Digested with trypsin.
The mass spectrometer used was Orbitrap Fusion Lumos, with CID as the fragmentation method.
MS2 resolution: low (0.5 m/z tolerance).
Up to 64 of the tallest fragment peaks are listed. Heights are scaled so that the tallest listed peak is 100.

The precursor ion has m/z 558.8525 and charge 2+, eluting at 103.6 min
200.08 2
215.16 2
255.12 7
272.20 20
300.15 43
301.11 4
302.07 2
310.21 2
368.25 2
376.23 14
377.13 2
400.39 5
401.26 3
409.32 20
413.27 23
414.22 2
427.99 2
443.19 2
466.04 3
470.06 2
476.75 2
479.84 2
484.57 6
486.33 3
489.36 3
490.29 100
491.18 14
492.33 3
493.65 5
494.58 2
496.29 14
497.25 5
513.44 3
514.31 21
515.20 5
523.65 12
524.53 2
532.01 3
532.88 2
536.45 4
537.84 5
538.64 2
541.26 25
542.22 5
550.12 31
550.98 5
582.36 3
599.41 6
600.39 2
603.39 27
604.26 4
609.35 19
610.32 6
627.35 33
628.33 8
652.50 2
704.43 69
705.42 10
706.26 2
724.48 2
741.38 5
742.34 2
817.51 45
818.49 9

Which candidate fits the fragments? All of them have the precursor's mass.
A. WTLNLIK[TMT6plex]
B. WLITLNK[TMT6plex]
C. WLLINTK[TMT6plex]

Option B, WLITLNK[TMT6plex].

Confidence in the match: 99%
What each peak is: [(376.23, "y(1) +K[TMT6plex]"), (490.29, "y(2) +N"), (603.39, "y(3) +L"), (704.43, "y(4) +T"), (817.51, "y(5) +I"), (409.32, "y(5)^2"), (300.15, "b(2) +WL"), (413.27, "b(3) +I"), (514.31, "b(4) +T"), (627.35, "b(5) +L"), (741.38, "b(6) +N"), (496.29, "b(4)-18"), (609.35, "b(5)-18"), (724.48, "b(6)-17"), (272.20, "a(2)"), (486.33, "a(4)"), (599.41, "a(5)"), (550.12, "precursor-18^2"), (377.13, "y(1) iso1"), (414.22, "b(3) iso1"), (491.18, "y(2) iso1"), (497.25, "b(4)-18 iso1"), (515.20, "b(4) iso1"), (604.26, "y(3) iso1"), (610.32, "b(5)-18 iso1"), (628.33, "b(5) iso1"), (705.42, "y(4) iso1"), (742.34, "b(6) iso1"), (818.49, "y(5) iso1")]